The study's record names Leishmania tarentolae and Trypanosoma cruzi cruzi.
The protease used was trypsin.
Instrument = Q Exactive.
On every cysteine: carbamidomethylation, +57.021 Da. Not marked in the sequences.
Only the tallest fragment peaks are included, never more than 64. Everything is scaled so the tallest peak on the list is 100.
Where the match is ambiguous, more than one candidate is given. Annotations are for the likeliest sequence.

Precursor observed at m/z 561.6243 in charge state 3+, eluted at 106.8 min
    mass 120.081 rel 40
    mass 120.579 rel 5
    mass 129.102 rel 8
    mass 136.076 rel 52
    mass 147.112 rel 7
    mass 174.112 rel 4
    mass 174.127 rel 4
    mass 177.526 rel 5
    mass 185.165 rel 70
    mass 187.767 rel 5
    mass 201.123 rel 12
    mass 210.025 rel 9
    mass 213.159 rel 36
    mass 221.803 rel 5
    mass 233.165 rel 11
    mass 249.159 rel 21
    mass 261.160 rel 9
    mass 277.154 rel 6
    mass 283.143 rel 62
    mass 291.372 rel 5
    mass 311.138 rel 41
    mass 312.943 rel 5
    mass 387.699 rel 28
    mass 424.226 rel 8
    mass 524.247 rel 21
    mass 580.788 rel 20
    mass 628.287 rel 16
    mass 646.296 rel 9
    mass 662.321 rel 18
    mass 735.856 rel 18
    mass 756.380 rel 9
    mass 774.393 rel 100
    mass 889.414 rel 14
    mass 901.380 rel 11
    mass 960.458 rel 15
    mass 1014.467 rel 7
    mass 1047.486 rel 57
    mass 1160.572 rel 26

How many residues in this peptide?
Its length is 14 residues.

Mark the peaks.
- 120.081: Imm-F
- 129.102: y1-H2O
- 136.076: Imm-Y
- 147.112: y1
- 185.165: a2
- 201.123: int(LS)
- 213.159: b2
- 233.165: int(LF-CO)
- 249.159: int(YL-CO)
- 261.160: int(LF)
- 277.154: int(YL)
- 283.143: int(FY-CO)
- 311.138: int(FY)
- 387.699: y6(2+)
- 424.226: int(LFY)
- 524.247: y9(2+)
- 580.788: y10(2+)
- 628.287: int(PQRMD)
- 662.321: y11(2+)
- 735.856: y12(2+)
- 756.380: y6-H2O
- 774.393: y6
- 889.414: y7
- 960.458: y8
- 1047.486: y9
- 1160.572: y10

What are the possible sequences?
VLFYLSADPQRMDK
How sure: 99%

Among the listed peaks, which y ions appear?
y1, y6, y7, y8, y9, y10, y11 and y12.